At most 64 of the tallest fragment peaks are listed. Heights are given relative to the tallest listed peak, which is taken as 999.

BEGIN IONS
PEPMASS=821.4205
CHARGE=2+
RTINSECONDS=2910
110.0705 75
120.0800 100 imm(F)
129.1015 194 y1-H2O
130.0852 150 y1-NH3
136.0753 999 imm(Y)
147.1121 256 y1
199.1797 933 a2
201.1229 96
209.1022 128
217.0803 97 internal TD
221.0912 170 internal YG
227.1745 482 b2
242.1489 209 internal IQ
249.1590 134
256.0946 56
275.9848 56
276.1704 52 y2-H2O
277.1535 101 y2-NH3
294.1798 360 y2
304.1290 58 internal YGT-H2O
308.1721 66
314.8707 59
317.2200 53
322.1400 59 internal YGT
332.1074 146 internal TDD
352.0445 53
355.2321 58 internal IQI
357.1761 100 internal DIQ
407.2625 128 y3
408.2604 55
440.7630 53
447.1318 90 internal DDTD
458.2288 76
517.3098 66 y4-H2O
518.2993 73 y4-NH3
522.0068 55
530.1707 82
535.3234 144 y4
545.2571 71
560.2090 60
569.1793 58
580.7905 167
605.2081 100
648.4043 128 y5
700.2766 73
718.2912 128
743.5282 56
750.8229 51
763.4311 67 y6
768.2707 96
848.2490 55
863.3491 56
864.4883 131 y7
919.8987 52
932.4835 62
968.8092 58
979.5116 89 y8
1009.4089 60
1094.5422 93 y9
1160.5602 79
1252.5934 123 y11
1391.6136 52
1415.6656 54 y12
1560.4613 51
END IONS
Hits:
1. LLYGTDDTDIQIFK	0.99
Modifications: none; Elemental formula: C75H116N16O25; Calculated mass: 1640.8298 Da; Precursor error: -2.0 ppm; Explained intensity: 70%; Bonds covered: 11 of 13; Observed mass: 1640.826 Da

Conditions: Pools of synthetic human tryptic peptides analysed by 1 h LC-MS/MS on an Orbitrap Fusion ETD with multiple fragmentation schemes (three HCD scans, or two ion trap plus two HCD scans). Sample details: run type: standard. Fragmented by HCD. No biological sample was used; the peptides were synthesised.